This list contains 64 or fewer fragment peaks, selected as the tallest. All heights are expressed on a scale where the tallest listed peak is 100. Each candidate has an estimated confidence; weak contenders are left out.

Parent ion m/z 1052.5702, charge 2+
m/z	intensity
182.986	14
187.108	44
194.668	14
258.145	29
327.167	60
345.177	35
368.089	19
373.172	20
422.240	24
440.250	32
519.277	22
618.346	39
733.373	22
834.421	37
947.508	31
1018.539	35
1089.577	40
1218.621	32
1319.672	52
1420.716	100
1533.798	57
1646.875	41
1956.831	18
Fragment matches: 519.277 [y4]; 618.346 [y5 +V]; 733.373 [y6 +D]; 834.421 [y7 +T]; 947.508 [y8 +I]; 1018.539 [y9 +A]; 1089.577 [y10 +A]; 1218.621 [y11 +E]; 1319.672 [y12 +T]; 1420.716 [y13 +T]; 1533.798 [y14 +L]; 1646.875 [y15 +L]; 187.108 [b2 +SV]; 258.145 [b3 +A]; 345.177 [b4 +S]; 373.172 [y3-H2O]; 327.167 [b4-H2O]; 440.250 [b5-H2O]
Putative peptide: SVASILLTTEAAITDVKEDK [99%]
Mass error: -2.5 ppm; Bonds covered: 15 of 19; Measured neutral mass: 2103.126 Da; Order not fixed by the main ion series: S1-V2, K17-K20

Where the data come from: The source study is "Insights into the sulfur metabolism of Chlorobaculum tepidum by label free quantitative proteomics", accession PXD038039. This one is from Chlorobaculum tepidum TLS. Sample conditions: material: whole cell lysate; time: 40 hours post incubation. Proteins were subjected to digestion with trypsin. MS2 fragmentation method: HCD.